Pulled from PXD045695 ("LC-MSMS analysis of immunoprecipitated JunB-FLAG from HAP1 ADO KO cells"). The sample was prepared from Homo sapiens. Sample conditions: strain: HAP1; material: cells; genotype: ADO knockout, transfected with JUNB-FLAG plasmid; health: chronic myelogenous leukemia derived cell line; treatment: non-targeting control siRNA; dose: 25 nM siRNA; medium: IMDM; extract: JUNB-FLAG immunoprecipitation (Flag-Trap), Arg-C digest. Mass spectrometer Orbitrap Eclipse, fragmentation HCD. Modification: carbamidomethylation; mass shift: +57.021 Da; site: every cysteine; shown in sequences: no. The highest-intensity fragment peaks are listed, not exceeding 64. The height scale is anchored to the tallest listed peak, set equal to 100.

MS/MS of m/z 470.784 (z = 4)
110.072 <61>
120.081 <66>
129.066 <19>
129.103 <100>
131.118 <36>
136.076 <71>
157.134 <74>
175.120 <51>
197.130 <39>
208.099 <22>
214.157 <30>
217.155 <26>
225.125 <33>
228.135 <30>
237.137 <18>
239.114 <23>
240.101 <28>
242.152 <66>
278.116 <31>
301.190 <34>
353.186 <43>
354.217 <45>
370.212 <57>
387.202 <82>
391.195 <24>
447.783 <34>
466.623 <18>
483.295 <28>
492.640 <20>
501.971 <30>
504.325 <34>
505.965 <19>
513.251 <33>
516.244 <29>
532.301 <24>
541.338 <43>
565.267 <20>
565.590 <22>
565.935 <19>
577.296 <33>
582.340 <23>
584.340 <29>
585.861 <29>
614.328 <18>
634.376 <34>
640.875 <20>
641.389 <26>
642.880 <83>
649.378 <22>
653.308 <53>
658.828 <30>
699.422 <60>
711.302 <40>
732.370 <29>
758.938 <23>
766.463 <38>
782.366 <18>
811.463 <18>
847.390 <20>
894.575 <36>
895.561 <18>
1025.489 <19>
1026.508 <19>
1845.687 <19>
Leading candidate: IQQILNYIKGNLKHVV 99%
Modifications: none; Calculated monoisotopic mass: 1879.1044 Da; Cleavages seen: 10 of 15; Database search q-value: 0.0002; Organism: Homo sapiens; Precursor neutral mass: 1879.107 Da; Order taken from the database: I1-Q2, G10-K13
What each peak is:
- Imm-H, 110.07
- Imm-Y, 136.08
- a2, 214.16
- y2, 217.16
- b2-NH3, 225.13
- b2, 242.15
- b3-NH3, 353.19
- y3, 354.22
- b3, 370.21
- y8(2+), 447.78
- b4, 483.30
- y9(2+), 504.33
- y10(2+), 585.86
- y11(2+), 642.88
- y12(2+), 699.42
- y7, 766.46